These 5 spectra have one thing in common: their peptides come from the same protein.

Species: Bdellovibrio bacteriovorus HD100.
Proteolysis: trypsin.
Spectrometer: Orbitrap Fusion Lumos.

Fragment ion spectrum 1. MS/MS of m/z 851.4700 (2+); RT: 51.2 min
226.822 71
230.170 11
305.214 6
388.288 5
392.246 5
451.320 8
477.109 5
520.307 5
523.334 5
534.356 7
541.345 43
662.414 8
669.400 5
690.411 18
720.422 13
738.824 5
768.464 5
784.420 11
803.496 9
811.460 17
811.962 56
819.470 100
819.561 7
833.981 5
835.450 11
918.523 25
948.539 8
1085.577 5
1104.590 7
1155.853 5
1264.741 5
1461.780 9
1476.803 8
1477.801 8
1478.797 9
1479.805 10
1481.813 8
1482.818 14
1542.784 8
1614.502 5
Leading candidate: [TMTpro]-SQGLIDGEM[Oxidation]K[TMTpro]
Estimated probability: 99%
Peak labels:
226.822 71 unknown
230.170 11 unknown
305.214 6 whole tag
388.288 5 unknown
392.246 5 b1+
451.320 8 y1+
477.109 5 unknown
520.307 5 b2+
523.334 5 unknown
534.356 7 y2-CH4SO+
541.345 43 unknown
662.414 8 a4+
669.400 5 unknown
690.411 18 b4+
720.422 13 y4-CH4SO+
738.824 5 unknown
768.464 5 unknown
784.420 11 y4+
803.496 9 b5+
811.460 17 unknown
811.962 56 unknown
819.470 100 p-CH4SO++
819.561 7 unknown
833.981 5 unknown
835.450 11 y5-CH4SO+
918.523 25 b6+
948.539 8 y6-CH4SO+
1085.577 5 unknown
1104.590 7 b8+
1155.853 5 unknown
1264.741 5 unknown
1461.780 9 unknown
1476.803 8 unknown
1477.801 8 unknown
1478.797 9 unknown
1479.805 10 unknown
1481.813 8 unknown
1482.818 14 unknown
1542.784 8 unknown
1614.502 5 unknown

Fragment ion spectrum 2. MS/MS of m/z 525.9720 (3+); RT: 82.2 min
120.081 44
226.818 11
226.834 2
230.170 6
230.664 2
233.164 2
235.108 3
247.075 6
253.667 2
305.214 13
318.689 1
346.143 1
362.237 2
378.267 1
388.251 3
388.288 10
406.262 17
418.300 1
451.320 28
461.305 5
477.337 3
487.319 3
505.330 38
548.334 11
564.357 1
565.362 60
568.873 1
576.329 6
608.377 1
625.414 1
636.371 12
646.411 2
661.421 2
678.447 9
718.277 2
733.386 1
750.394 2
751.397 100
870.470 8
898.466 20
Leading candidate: [TMTpro]-TVMDFLNK[TMTpro]
Estimated probability: 99%
Peak labels:
120.081 44 imm(F)
226.818 11 unknown
226.834 2 unknown
230.170 6 unknown
230.664 2 unknown
233.164 2 unknown
235.108 3 unknown
247.075 6 internal MD
253.667 2 unknown
305.214 13 whole tag
318.689 1 unknown
346.143 1 internal VMD
362.237 2 unknown
378.267 1 a1+
388.251 3 unknown
388.288 10 unknown
406.262 17 b1+
418.300 1 unknown
451.320 28 y1+
461.305 5 unknown
477.337 3 a2+
487.319 3 b2-H2O+
505.330 38 b2+
548.334 11 y2-NH3+
564.357 1 unknown
565.362 60 y2+
568.873 1 unknown
576.329 6 unknown
608.377 1 a3+
625.414 1 unknown
636.371 12 b3+
646.411 2 unknown
661.421 2 y3-NH3+
678.447 9 y3+
718.277 2 unknown
733.386 1 b4-H2O+
750.394 2 unknown
751.397 100 b4+
870.470 8 a5+
898.466 20 b5+

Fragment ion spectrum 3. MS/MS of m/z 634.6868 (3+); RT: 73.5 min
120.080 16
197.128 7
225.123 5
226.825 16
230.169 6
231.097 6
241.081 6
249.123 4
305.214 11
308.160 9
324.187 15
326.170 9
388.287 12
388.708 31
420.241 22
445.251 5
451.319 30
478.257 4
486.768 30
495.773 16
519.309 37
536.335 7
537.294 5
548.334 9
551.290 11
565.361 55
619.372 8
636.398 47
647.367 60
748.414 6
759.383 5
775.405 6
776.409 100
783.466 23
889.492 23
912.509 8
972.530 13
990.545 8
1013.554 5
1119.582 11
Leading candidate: [TMTpro]-DVQELTEFANK[TMTpro]
Estimated probability: 99%
Peak labels:
120.080 16 imm(F)
197.128 7 unknown
225.123 5 unknown
226.825 16 unknown
230.169 6 unknown
231.097 6 internal TE
241.081 6 unknown
249.123 4 unknown
305.214 11 whole tag
308.160 9 unknown
324.187 15 unknown
326.170 9 unknown
388.287 12 unknown
388.708 31 unknown
420.241 22 b1+
445.251 5 unknown
451.319 30 y1+
478.257 4 unknown
486.768 30 unknown
495.773 16 unknown
519.309 37 b2+
536.335 7 unknown
537.294 5 unknown
548.334 9 y2-NH3+
551.290 11 unknown
565.361 55 y2+
619.372 8 a3+
636.398 47 y3+
647.367 60 b3+
748.414 6 a4+
759.383 5 b4-NH3+
775.405 6 unknown
776.409 100 b4+
783.466 23 y4+
889.492 23 b5+
912.509 8 y5+
972.530 13 b6-H2O+
990.545 8 b6+
1013.554 5 y6+
1119.582 11 b7+

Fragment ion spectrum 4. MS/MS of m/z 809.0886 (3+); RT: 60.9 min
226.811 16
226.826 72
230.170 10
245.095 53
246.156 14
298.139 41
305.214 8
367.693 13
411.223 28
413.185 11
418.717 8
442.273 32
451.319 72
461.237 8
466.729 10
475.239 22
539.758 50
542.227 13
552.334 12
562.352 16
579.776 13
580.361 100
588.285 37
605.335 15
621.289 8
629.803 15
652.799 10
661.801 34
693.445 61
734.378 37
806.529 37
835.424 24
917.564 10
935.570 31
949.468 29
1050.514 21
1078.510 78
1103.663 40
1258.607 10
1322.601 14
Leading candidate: [TMTpro]-HYETNEPM[Oxidation]PAELIEK[TMTpro]
Estimated probability: 99%
Peak labels:
226.811 16 unknown
226.826 72 unknown
230.170 10 unknown
245.095 53 internal PM[Oxidation]
246.156 14 unknown
298.139 41 internal PAE
305.214 8 whole tag
367.693 13 b3++
411.223 28 internal PAEL
413.185 11 internal PM[Oxidation]PA
418.717 8 unknown
442.273 32 b1+
451.319 72 y1+
461.237 8 unknown
466.729 10 b5-NH3++
475.239 22 b5++
539.758 50 b6++
542.227 13 internal PM[Oxidation]PAE
552.334 12 y7++
562.352 16 y2-H2O+
579.776 13 b7-NH3++
580.361 100 y2+
588.285 37 b7++
605.335 15 b2+
621.289 8 unknown
629.803 15 unknown
652.799 10 b8-H2O++
661.801 34 b8++
693.445 61 y3+
734.378 37 b3+
806.529 37 y4+
835.424 24 b4+
917.564 10 y5-H2O+
935.570 31 y5+
949.468 29 b5+
1050.514 21 a6+
1078.510 78 b6+
1103.663 40 y7+
1258.607 10 b8-CH4SO+
1322.601 14 b8+

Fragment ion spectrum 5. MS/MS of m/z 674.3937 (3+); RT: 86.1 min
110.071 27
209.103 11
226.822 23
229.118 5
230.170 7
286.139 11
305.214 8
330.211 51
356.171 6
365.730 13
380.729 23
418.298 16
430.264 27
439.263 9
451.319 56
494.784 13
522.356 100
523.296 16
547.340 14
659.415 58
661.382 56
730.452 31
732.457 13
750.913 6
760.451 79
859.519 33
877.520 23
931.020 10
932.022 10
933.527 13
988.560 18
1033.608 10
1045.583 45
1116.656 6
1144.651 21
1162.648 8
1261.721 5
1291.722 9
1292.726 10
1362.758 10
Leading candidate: [TMTpro]-LENVVEGVFAHAK[TMTpro]
Estimated probability: 99%
Peak labels:
110.071 27 imm(H)
209.103 11 internal AH
226.822 23 unknown
229.118 5 internal VE
230.170 7 unknown
286.139 11 internal VEG
305.214 8 whole tag
330.211 51 y3++
356.171 6 internal FAH
365.730 13 y4++
380.729 23 unknown
418.298 16 b1+
430.264 27 unknown
439.263 9 y5++
451.319 56 y1+
494.784 13 unknown
522.356 100 y2+
523.296 16 unknown
547.340 14 b2+
659.415 58 y3+
661.382 56 b3+
730.452 31 y4+
732.457 13 a4+
750.913 6 unknown
760.451 79 b4+
859.519 33 b5+
877.520 23 y5+
931.020 10 unknown
932.022 10 unknown
933.527 13 unknown
988.560 18 b6+
1033.608 10 y7+
1045.583 45 b7+
1116.656 6 a8+
1144.651 21 b8+
1162.648 8 y8+
1261.721 5 y9+
1291.722 9 b9+
1292.726 10 b9+ 13C
1362.758 10 b10+

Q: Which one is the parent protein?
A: Peptidyl-dipeptidase (dcp, Q6MII6).

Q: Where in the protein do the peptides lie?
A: TVMDFLNK (295-302), DVQELTEFANK (314-324), LENVVEGVFAHAK (361-373), SQGLIDGEMK (431-440), HYETNEPMPAELIEK (522-536).

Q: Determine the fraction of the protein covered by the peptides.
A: 57/679 residues (8%).